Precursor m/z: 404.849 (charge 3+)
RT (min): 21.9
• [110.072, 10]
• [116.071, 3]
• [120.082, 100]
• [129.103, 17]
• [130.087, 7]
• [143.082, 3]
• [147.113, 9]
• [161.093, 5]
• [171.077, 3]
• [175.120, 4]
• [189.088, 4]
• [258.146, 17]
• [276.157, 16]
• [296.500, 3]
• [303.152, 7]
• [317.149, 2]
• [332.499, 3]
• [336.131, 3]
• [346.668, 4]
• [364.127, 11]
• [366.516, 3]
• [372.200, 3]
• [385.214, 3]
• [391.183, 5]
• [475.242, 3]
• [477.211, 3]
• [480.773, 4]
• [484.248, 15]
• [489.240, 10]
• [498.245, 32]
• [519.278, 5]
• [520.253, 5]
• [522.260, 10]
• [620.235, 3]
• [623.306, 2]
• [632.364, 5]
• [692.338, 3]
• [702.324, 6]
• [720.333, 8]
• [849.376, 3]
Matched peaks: imm. H at 110.072 | imm. F at 120.082 | y1-H2O at 129.103 | y1-NH3 at 130.087 | y1 at 147.113 | y2-H2O at 258.146 | y2 at 276.157 | y6++ at 385.214 | y3 at 391.183 | y8-H3PO4++ at 484.248 | y4 at 519.278 | y5 at 632.364
Top candidate: FS(ph)EHIKDEK
Estimated confidence: high
Bond coverage: 6 of 8; Protein match: R3H domain-containing protein 2 (R3HDM2, Q9Y2K5); Organism: Homo sapiens; Precursor neutral mass: 1211.525 Da; Order not shown by the fragments: F1-E3

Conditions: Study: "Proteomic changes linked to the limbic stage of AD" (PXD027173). The sample originates from Homo sapiens. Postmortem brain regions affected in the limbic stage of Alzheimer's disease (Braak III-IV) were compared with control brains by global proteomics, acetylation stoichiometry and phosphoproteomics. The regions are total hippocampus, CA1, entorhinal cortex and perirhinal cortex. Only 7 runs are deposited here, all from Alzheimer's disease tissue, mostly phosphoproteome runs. Experimental condition: material: brain tissue, perirhinal cortex; clinical group: Alzheimer's disease (Braak stage III-IV); extract: Fe(III)-IMAC phosphopeptide enrichment. Proteolysis was carried out with trypsin. MS/MS on Q Exactive HF, fragmentation by HCD.